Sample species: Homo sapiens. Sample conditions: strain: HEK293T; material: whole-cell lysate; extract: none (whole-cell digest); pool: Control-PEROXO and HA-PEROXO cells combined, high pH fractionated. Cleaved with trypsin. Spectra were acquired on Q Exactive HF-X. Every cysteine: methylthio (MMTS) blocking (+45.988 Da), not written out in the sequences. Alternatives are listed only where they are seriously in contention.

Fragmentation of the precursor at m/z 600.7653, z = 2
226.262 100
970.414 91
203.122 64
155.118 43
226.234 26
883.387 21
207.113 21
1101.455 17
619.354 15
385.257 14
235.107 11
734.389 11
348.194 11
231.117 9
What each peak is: 385.257 y3, 619.354 y5, 734.389 y6, 883.387 y7, 970.414 y8, 1101.455 y9, 231.117 b2, 203.122 a2, 207.113 SF-CO internal, 235.107 SF internal
Candidates:
1. VMSCDSFPIR - 99%
Error: +1.9 ppm | Backbone bonds with an ion: 6 of 9 | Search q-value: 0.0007 | Protein's organism: Homo sapiens | Residues whose order the peaks leave open: S6-F7, P8-R10